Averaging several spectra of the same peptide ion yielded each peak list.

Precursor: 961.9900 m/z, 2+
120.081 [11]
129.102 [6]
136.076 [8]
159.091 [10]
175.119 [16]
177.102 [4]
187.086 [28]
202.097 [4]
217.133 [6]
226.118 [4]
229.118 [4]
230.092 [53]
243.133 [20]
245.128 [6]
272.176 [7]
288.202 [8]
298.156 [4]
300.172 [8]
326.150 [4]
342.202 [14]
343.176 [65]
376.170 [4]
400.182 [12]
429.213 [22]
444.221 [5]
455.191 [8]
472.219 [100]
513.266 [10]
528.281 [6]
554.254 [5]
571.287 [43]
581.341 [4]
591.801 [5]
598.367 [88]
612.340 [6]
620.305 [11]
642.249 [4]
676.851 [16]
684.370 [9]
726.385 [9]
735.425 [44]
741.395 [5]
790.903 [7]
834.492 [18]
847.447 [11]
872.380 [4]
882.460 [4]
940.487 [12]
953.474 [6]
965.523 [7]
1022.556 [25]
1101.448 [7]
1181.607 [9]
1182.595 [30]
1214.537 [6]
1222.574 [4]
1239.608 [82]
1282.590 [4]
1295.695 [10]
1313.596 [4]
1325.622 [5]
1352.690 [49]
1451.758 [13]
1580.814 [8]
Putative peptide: [Carbamyl]-WLEVLGC[Carbamidomethyl]GMVHPNVLR
ID confidence: 99%
Competing matches: nothing close
Modified residues: carbamylation on the N-terminus and carbamidomethylation on C7; Theoretical neutral mass: 1921.9655 Da; Share of listed intensity explained: 77%; Bonds covered: 12 of 15; Organism: Escherichia coli
Labelled peaks: immonium W = 159.091, y1 = 175.119, a1 = 202.097, internal EV = 229.118, b1 = 230.092, internal LE = 243.133, y2 = 288.202, internal LEV = 342.202, b2 = 343.176, a3 = 444.221, b3 = 472.219, b4 = 571.287, y5-NH3 = 581.341, y10(2+) = 591.801, y5 = 598.367, y11(2+) = 620.305, y12(2+) = 676.851, b5 = 684.370, y13(2+) = 726.385, y6 = 735.425, b6 = 741.395, y14(2+) = 790.903, y7 = 834.492, y15(2+) = 847.447, precursor-NH3(2+) = 953.474, y9 = 1022.556, y10 = 1182.595, y11-NH3 = 1222.574, y11 = 1239.608, b11 = 1325.622, y12 = 1352.690, y13 = 1451.758, y14 = 1580.814

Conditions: Organism: Escherichia coli. Fragmentation was done with HCD.